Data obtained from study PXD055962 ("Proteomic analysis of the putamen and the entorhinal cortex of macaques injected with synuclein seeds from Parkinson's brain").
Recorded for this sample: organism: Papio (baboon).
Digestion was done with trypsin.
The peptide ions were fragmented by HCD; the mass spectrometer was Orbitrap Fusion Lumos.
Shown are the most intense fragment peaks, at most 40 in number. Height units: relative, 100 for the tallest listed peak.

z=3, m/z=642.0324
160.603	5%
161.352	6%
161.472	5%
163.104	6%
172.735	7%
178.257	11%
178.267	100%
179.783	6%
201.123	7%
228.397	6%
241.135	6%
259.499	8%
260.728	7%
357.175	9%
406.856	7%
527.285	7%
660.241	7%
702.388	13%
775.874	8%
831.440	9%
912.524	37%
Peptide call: DIQAVATSLLPLTQANLR - 0.60
Peaks accounted for:
160.603	5% = none
161.352	6% = none
161.472	5% = none
163.104	6% = none
172.735	7% = none
178.257	11% = none
178.267	100% = none
179.783	6% = none
201.123	7% = a(2)
228.397	6% = none
241.135	6% = none
259.499	8% = none
260.728	7% = none
357.175	9% = b(3)
406.856	7% = none
527.285	7% = b(5)
660.241	7% = none
702.388	13% = y(6)
775.874	8% = none
831.440	9% = none
912.524	37% = y(8)